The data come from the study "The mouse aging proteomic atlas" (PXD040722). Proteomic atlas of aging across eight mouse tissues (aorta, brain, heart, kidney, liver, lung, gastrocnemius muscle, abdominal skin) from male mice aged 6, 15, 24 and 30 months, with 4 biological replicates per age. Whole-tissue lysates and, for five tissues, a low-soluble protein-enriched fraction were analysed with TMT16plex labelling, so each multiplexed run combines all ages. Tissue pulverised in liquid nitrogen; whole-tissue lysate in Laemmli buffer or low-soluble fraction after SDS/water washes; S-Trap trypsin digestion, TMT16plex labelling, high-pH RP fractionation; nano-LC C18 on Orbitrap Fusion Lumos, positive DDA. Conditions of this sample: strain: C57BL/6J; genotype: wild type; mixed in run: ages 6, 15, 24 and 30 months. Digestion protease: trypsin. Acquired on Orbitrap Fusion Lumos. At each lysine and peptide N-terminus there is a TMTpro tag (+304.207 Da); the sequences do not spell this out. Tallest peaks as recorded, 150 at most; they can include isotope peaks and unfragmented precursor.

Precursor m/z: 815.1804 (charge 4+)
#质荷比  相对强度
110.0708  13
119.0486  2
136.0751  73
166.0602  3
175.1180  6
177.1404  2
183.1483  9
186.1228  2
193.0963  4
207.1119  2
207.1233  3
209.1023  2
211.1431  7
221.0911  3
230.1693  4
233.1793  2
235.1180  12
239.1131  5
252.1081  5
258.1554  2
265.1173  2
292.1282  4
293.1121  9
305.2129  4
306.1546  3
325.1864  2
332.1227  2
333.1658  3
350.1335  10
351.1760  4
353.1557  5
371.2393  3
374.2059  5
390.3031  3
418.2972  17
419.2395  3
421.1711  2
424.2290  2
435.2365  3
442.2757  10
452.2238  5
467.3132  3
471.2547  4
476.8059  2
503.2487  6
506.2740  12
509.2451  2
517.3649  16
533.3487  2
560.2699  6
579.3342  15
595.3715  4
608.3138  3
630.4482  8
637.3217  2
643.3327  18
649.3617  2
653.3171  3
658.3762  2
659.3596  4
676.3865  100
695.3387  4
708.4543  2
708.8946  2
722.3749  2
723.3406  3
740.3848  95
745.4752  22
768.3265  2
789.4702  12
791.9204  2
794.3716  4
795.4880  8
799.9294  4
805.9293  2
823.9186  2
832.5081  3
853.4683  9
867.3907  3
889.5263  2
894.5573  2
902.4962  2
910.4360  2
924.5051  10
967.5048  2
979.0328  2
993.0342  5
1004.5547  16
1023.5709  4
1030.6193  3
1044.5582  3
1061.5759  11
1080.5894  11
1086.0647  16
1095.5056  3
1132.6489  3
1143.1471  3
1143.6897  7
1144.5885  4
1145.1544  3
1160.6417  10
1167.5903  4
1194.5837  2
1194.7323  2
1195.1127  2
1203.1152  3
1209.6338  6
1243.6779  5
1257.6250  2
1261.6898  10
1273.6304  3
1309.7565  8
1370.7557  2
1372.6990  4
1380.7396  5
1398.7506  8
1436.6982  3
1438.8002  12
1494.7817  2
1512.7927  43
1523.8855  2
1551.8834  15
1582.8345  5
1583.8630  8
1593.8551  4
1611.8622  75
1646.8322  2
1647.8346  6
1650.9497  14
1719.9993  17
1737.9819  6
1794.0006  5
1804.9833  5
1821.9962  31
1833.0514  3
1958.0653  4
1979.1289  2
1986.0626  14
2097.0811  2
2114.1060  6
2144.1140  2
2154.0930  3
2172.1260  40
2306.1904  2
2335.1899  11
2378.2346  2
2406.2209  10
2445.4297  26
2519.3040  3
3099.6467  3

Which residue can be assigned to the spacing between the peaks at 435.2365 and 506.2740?
The difference is 71.0375, which corresponds to alanine (A), residue mass 71.0371.

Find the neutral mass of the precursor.
3256.692 Da, the result of (m/z minus 1.00728) times 4.

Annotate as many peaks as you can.
175.1180 = y1, 435.2365 = y3, 506.2740 = y4, 643.3327 = y5, 740.3848 = y6, 853.4683 = y7, 924.5051 = y8, 1144.5885 = y10, 1273.6304 = y11, 637.3217 = y11^2, 1436.6982 = y12, 1646.8322 = y14, 823.9186 = y14^2, 418.2972 = b1, 517.3649 = b2, 630.4482 = b3, 745.4752 = b4, 832.5081 = b5, 889.5263 = b6, 1004.5547 = b7, 1061.5759 = b8, 1160.6417 = b9, 1261.6898 = b10, 1398.7506 = b11, 1512.7927 = b12, 1611.8622 = b13, 1821.9962 = b15, 993.0342 = b16^2, 2114.1060 = b17, 1086.0647 = b18^2, 1167.5903 = b19^2, 1203.1152 = b20^2, 258.1554 = y2-CH4SO, 371.2393 = y3-CH4SO, 442.2757 = y4-CH4SO, 579.3342 = y5-CH4SO, 676.3865 = y6-CH4SO, 789.4702 = y7-CH4SO, 1023.5709 = y9-CH4SO, 1080.5894 = y10-CH4SO, 1209.6338 = y11-CH4SO, 1372.6990 = y12-CH4SO, 1582.8345 = y14-CH4SO, 791.9204 = y14-CH4SO^2, 1243.6779 = b10-H2O, 1380.7396 = b11-H2O, 1494.7817 = b12-H2O, 1593.8551 = b13-H2O, 1804.9833 = b15-NH3, 902.4962 = b15-H2O^2, 2097.0811 = b17-NH3, 2154.0930 = b18-NH3, 390.3031 = a1, 1132.6489 = a9, 1370.7557 = a11, 1583.8630 = a13, 1794.0006 = a15, 183.1483 = int PI-CO, 193.0963 = int GY-CO, 207.1233 = int PH-CO, 209.1023 = int HA, 211.1431 = int PI, 221.0911 = int GY, 235.1180 = int PH, 239.1131 = int TH, 252.1081 = int HN, 265.1173 = int YE-CO, 292.1282 = int GYA, 293.1121 = int YE, 306.1546 = int PHA, 332.1227 = int YEG-H2O, 350.1335 = int YEG, 351.1760 = int HNV, 353.1557 = int THN, 374.2059 = int PIY, 419.2395 = int ALPH, 421.1711 = int EGYA, 452.2238 = int VTHN, 503.2487 = int PIYE, 560.2699 = int PIYEG, 110.0708 = H immonium, 136.0751 = Y immonium, 305.2129 = tag ion

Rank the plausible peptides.
1. IVLDSGDGVTHNVPIYEGYALPHAIM[Oxidation]R [0.99]